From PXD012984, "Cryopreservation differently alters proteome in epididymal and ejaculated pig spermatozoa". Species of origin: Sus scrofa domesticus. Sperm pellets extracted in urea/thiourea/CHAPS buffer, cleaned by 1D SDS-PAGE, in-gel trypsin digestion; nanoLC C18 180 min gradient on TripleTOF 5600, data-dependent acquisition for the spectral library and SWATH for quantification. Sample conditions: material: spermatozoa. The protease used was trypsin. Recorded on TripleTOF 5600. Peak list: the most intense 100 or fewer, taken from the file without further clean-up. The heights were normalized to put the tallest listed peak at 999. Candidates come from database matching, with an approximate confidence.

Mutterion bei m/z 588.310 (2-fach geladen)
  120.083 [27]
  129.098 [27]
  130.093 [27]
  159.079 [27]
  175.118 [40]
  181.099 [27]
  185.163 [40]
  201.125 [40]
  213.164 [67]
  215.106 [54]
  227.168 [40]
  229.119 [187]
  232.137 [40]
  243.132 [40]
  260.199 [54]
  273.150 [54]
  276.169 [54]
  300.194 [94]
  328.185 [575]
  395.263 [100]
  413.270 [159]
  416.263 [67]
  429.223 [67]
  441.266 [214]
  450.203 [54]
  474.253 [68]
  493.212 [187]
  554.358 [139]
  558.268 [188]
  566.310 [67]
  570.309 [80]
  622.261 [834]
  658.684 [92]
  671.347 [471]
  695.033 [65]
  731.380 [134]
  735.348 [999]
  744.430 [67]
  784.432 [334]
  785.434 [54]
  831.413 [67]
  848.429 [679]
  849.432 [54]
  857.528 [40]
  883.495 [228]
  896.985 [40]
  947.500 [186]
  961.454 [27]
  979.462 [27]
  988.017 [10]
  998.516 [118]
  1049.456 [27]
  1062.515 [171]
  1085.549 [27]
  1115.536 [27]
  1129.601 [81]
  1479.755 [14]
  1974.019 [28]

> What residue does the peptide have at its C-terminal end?
R, arginine.

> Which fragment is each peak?
- y_1, 175.12
- y_2, 232.14
- y_4, 493.21
- y_5, 622.26
- y_6, 735.35
- y_7, 848.43
- y_8, 947.50
- y_8++, 474.25
- y_9, 1062.52
- b_2, 229.12
- b_3, 328.19
- b_4, 441.27
- b_5, 554.36
- y_4-CH4SO, 429.22
- y_6-CH4SO, 671.35
- y_7-CH4SO, 784.43
- y_7-NH3, 831.41
- y_8-CH4SO, 883.50
- a_2, 201.13
- a_3, 300.19
- int(LE), 243.13
- y_7-CH4SO isotope, 785.43
- y_7 isotope, 849.43

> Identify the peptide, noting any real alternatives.
LDVLLENM(+15.99)GR
Confidence: 99%
Alternative assignments: -

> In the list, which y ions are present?
y1, y2, y4, y5, y6, y7, y8 and y9.